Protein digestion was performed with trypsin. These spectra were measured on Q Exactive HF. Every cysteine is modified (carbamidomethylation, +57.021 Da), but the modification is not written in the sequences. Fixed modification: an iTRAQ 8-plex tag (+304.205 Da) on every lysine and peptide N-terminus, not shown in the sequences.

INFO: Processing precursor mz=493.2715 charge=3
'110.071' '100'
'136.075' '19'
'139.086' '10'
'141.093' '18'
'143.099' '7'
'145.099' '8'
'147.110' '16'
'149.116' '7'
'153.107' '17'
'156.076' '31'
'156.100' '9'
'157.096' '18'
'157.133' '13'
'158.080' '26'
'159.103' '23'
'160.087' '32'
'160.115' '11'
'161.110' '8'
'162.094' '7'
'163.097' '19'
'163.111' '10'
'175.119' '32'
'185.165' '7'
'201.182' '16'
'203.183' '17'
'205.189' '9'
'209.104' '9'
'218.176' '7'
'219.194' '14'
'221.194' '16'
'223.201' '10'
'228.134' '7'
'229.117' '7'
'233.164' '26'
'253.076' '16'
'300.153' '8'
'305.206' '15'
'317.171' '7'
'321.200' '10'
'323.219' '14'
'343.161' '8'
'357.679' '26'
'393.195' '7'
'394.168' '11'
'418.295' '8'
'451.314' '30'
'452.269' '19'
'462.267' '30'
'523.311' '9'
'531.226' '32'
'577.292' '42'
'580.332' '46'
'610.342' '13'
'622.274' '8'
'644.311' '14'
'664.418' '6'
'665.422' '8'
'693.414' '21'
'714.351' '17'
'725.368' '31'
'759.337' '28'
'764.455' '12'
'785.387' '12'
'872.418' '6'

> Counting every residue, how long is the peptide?
Peptide length = 11 residues.

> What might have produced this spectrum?
FAGLAHDSSIR 99%

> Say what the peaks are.
110.071  H immonium
175.119  y1
357.679  y6++
393.195  y7++
462.267  y4
523.311  b2
577.292  y5
580.332  b3
665.422  a4
693.414  b4
714.351  y6
764.455  b5
785.387  y7